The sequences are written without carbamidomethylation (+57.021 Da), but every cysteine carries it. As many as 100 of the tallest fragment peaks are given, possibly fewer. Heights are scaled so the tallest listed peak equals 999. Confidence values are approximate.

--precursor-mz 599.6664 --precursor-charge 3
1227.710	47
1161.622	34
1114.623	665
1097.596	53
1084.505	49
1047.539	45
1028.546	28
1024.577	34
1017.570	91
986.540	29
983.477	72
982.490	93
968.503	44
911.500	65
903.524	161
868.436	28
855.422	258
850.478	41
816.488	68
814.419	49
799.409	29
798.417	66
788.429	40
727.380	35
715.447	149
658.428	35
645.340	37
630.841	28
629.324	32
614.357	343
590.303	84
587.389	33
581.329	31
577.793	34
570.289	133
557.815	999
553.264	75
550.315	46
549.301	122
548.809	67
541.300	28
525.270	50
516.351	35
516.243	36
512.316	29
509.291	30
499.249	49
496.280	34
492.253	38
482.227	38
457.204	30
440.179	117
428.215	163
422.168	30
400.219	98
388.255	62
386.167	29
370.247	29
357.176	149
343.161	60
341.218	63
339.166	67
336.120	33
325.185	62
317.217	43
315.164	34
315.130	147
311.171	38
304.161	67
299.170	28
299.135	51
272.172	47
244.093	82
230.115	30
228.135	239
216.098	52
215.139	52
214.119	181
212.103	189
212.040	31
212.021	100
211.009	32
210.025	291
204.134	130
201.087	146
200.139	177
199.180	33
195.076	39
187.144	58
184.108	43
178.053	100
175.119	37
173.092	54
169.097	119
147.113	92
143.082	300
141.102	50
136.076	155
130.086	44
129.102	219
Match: AAAENIIPNSTGAAKAIGK (confidence 0.99)
Calculated monoisotopic mass: 1795.9792 Da | Share of listed intensity explained: 67% | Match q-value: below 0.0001 | Precursor neutral mass: 1795.977 Da
Labelled peaks: 129.102 = y1-H2O, 130.086 = y1-NH3, 143.082 = b2, 147.113 = y1, 173.092 = int AE-CO, 184.108 = int PN-CO, 200.139 = int AK, 201.087 = int AE, 204.134 = y2, 212.103 = int PN, 214.119 = b3, 216.098 = int EN-CO, 228.135 = int NI, 230.115 = int TGA, 244.093 = int EN, 299.135 = int PNS, 315.130 = int AEN, 315.164 = a4, 317.217 = y3, 325.185 = int IPN, 339.166 = int ENI-H2O, 341.218 = int NII, 343.161 = b4, 357.176 = int ENI, 370.247 = y4-H2O, 386.167 = int AAEN, 388.255 = y4, 428.215 = int AENI, 440.179 = b5-NH3, 457.204 = b5, 509.291 = y11²⁺, 516.351 = y5, 548.809 = y12-H2O²⁺, 549.301 = y12-NH3²⁺, 553.264 = b6-NH3, 557.815 = y12²⁺, 570.289 = b6, 587.389 = y6, 614.357 = y13²⁺, 658.428 = y7, 715.447 = y8, 788.429 = b17-H2O²⁺, 816.488 = y9, 903.524 = y10, 1017.570 = y11, 1097.596 = y12-NH3, 1114.623 = y12, 1227.710 = y13

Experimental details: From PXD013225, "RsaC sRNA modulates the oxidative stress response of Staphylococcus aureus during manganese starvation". Species: Staphylococcus aureus. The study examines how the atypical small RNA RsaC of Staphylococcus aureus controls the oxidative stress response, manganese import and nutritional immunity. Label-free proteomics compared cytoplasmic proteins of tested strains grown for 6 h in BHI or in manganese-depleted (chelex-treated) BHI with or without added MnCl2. Experimental condition: material: cytoplasmic proteins; method: label-free nanoLC-MS/MS. The proteins had been digested by trypsin.